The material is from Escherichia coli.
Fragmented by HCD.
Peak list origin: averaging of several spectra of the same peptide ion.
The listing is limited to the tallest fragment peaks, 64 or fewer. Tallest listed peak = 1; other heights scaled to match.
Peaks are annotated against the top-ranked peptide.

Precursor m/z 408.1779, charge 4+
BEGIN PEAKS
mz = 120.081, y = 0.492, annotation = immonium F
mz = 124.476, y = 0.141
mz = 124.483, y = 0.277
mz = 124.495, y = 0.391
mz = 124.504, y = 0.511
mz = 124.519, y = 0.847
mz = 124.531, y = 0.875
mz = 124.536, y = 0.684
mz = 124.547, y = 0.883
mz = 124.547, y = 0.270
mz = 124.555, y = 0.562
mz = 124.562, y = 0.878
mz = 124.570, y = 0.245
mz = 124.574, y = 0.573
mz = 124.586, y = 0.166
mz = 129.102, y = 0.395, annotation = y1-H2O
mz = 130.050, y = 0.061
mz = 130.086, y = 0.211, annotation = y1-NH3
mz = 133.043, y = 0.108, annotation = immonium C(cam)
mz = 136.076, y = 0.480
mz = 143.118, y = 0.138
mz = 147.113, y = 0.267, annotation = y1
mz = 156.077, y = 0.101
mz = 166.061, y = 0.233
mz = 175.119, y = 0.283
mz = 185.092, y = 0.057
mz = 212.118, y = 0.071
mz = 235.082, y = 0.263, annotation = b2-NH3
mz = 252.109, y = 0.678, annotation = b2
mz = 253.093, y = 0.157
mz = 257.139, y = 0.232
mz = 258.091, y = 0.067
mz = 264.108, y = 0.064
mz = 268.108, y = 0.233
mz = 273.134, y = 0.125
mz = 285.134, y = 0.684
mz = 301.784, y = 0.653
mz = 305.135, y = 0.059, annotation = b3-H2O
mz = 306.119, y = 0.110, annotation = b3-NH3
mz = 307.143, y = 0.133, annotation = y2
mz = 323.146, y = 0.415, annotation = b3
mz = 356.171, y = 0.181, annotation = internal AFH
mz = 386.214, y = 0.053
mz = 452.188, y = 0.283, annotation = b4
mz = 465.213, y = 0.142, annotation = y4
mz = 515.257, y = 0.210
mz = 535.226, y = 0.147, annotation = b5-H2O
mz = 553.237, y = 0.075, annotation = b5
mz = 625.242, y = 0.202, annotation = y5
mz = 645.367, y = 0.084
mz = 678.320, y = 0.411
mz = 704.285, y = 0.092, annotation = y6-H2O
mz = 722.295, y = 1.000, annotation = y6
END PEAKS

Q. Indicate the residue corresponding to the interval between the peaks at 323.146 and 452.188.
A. The difference is 129.042, which corresponds to glutamate (E), residue mass 129.043.

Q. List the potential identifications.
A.
#1 NHAETAFHPC[Carbamidomethyl]GTC[Carbamidomethyl]K [0.99]

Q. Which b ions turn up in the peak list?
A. b2, b3, b4 and b5.